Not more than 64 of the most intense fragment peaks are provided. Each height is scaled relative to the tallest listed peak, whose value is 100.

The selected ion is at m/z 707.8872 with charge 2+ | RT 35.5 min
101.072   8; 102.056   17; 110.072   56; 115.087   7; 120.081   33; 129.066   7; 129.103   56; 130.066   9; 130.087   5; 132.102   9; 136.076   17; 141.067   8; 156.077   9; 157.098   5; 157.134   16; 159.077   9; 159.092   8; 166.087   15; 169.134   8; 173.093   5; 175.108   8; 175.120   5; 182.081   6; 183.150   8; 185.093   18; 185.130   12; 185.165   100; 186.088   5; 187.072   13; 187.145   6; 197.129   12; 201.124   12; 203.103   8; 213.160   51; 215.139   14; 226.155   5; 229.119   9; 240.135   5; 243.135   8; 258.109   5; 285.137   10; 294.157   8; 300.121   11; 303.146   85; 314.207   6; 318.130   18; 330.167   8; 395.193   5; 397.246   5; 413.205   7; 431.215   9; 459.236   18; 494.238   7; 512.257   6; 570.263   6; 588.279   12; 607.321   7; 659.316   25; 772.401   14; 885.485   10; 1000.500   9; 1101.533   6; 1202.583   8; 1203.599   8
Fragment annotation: 166.09 = y1, 303.15 = y2, 459.24 = y4, 588.28 = y5, 659.32 = y6, 772.40 = y7, 885.49 = y8, 213.16 = b2, 314.21 = b3, 285.14 = y2-18, 570.26 = y5-18, 397.25 = b4-18, 185.17 = a2, 129.10 = int(GV-28), 157.10 = int(GV), 157.13 = int(LA-28), 159.08 = int(EG-28), 175.11 = int(TT-28), 185.09 = int(TT-18), 185.13 = int(LA), 187.07 = int(EG), 187.15 = int(LT-28), 197.13 = int(LT-18), 201.12 = int(DL-28), 203.10 = int(TT), 215.14 = int(LT), 229.12 = int(DL), 258.11 = int(AEG), 294.16 = int(GVH), 300.12 = int(TTD-18), 318.13 = int(TTD), 330.17 = int(TDL), 431.22 = int(LTTD), 102.06 = immonium E, 110.07 = immonium H, 120.08 = immonium F
Interpretation: VLTTDLLAEGVHF (confident)
Modified residues: none; Chemical formula: C65H103N15O20; Calculated monoisotopic mass: 1413.7504 Da; Error: +6.7 ppm; Intensity explained: 78%; Backbone bonds with an ion: 9 of 12; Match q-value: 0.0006

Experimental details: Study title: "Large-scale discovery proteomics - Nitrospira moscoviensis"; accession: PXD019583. The sample was prepared from Nitrospira moscoviensis. The sample: strain: M-1; genome: NZ_CP011801.1; material: cells; medium: NOB mineral salts medium with nitrite; setting: membrane bioreactor, steady state; extract: membrane protein fraction (DDM solubilised). The protein sample was treated with chymotrypsin for digestion. MS used: Q Exactive.